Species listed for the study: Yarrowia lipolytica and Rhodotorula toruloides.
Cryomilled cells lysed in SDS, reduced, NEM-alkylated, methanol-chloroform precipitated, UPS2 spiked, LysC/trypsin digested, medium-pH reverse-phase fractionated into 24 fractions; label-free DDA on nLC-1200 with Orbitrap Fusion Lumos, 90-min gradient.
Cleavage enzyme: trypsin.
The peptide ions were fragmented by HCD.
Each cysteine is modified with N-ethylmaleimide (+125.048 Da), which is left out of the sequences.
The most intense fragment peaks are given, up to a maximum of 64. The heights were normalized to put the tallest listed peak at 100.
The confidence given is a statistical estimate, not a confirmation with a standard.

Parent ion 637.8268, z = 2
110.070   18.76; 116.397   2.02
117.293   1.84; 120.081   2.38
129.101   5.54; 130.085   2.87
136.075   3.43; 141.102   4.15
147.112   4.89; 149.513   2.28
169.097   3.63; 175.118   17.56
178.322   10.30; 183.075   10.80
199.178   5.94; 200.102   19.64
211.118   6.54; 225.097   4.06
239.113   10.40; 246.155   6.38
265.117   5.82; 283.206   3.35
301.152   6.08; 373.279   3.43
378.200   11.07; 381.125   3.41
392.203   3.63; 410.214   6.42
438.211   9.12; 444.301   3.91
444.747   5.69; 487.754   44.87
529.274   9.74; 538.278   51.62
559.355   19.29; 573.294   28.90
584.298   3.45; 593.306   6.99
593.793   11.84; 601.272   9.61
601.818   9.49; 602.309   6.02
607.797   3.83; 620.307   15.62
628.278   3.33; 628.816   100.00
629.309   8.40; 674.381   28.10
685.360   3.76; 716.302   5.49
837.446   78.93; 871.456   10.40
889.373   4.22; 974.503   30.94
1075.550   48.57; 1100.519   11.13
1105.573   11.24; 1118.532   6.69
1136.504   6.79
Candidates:
- AQTHYDSLLAR, probability 0.99
Precursor mass error: -1.9 ppm
Intensity explained: 73%
Backbone bonds with an ion: 8 of 10
Measured neutral mass: 1273.639 Da
Fragment ions: {"imm H": 110.07, "imm Y": 136.08, "y1+": 175.12, "b2-NH3+": 183.08, "b2+": 200.10, "int TH-CO": 211.12, "int TH": 239.11, "y2+": 246.16, "b3+": 301.15, "a4+": 410.21, "b4+": 438.21, "y8++": 487.75, "y9-H2O++": 529.27, "y9++": 538.28, "y5+": 559.36, "y10-H2O++": 593.31, "y10-NH3++": 593.79, "b5+": 601.27, "y10++": 602.31, "parent-H2O++": 628.82, "parent-NH3++": 629.31, "y6+": 674.38, "b6+": 716.30, "y7+": 837.45, "y8+": 974.50, "y9+": 1075.55}